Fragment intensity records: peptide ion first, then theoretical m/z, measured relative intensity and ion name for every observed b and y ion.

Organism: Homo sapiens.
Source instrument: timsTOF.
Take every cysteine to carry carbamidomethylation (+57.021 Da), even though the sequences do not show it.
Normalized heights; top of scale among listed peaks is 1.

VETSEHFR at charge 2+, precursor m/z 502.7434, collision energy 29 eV
  mz 776.3686 intens 1.00 = y6
  mz 675.3209 intens 0.49 = y5
  mz 905.4112 intens 0.31 = y7
  mz 459.2463 intens 0.13 = y3
  mz 322.1874 intens 0.13 = y2
  mz 588.2889 intens 0.08 = y4
  mz 683.2995 intens 0.05 = b6
  mz 229.1183 intens 0.05 = b2
  mz 830.3679 intens 0.05 = b7

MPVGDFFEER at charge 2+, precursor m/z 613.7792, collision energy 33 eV
  mz 899.3893 intens 1.00 = y7
  mz 304.1616 intens 0.62 = y2
  mz 923.3968 intens 0.61 = b8
  mz 1095.5105 intens 0.61 = y9
  mz 727.3409 intens 0.57 = y5
  mz 998.4578 intens 0.50 = y8
  mz 385.1904 intens 0.46 = b4
  mz 580.2725 intens 0.42 = y4
  mz 328.1689 intens 0.41 = b3
  mz 842.3679 intens 0.34 = y6

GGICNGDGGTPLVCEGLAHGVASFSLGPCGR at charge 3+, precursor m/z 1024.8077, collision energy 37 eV
  mz 893.4298 intens 1.00 = y8
  mz 1344.6477 intens 0.99 = y13
  mz 672.8275 intens 0.94 = y13++
  mz 987.4697 intens 0.75 = y19++
  mz 1200.0834 intens 0.74 = y24++
  mz 1257.5968 intens 0.69 = y25++
  mz 1092.5381 intens 0.65 = y21++
  mz 502.2079 intens 0.64 = b5
  mz 1143.0619 intens 0.64 = y22++
  mz 674.2562 intens 0.56 = b7
  mz 388.1649 intens 0.55 = b4
  mz 746.3614 intens 0.46 = y7
  mz 1207.5889 intens 0.46 = y12
  mz 1292.5996 intens 0.45 = b27++
  mz 659.3293 intens 0.41 = y6
  mz 788.2992 intens 0.41 = b9
  mz 1479.6864 intens 0.35 = y29++
  mz 980.4619 intens 0.35 = y9
  mz 1286.1075 intens 0.35 = y26++
  mz 546.2453 intens 0.29 = y5
  mz 889.3469 intens 0.27 = b10
  mz 731.2777 intens 0.26 = b8
  mz 1051.4989 intens 0.25 = y10
  mz 489.2238 intens 0.22 = y4
  mz 1343.1290 intens 0.20 = y27++
  mz 1449.6520 intens 0.19 = b30++

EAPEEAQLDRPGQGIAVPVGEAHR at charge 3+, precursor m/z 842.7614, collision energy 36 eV
  mz 765.4002 intens 1.00 = y7
  mz 1050.5509 intens 0.65 = y20++
  mz 829.9397 intens 0.59 = y16++
  mz 881.4420 intens 0.59 = b17++
  mz 1139.5327 intens 0.47 = b10
  mz 886.4818 intens 0.43 = y17++
  mz 512.2576 intens 0.43 = y4
  mz 694.3757 intens 0.43 = y14++
  mz 950.5110 intens 0.42 = y18++
  mz 1163.5985 intens 0.37 = y22++
  mz 935.5057 intens 0.27 = y9
  mz 1115.0721 intens 0.27 = y21++
  mz 1048.5898 intens 0.25 = y10
  mz 556.2249 intens 0.23 = b5
  mz 383.2037 intens 0.21 = y7++
  mz 1105.6113 intens 0.20 = y11
  mz 755.3206 intens 0.17 = b7
  mz 383.2150 intens 0.13 = y3

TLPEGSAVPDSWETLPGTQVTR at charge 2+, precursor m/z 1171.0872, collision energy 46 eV
  mz 755.3934 intens 1.00 = b8
  mz 871.4996 intens 0.84 = y8
  mz 656.3250 intens 0.66 = b7
  mz 758.4155 intens 0.60 = y7
  mz 1685.8494 intens 0.52 = y15
  mz 1583.7588 intens 0.41 = b15

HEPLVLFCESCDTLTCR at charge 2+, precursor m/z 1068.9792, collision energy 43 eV
  mz 836.4665 intens 1.00 = b7
  mz 650.3290 intens 0.95 = y5
  mz 576.3140 intens 0.92 = b5
  mz 689.3981 intens 0.83 = b6
  mz 996.4971 intens 0.73 = b8
  mz 925.3866 intens 0.67 = y7
  mz 765.3560 intens 0.65 = y6
  mz 477.2456 intens 0.62 = b4
  mz 1448.5603 intens 0.60 = y11
  mz 267.1088 intens 0.47 = b2
  mz 1125.5398 intens 0.47 = b9
  mz 549.2814 intens 0.43 = y4
  mz 436.1973 intens 0.42 = y3
  mz 1141.4612 intens 0.36 = y9
  mz 1012.4186 intens 0.34 = y8
  mz 1561.6444 intens 0.32 = y12
  mz 1487.6294 intens 0.28 = b12
  mz 1660.7128 intens 0.25 = y13
  mz 1301.4919 intens 0.18 = y10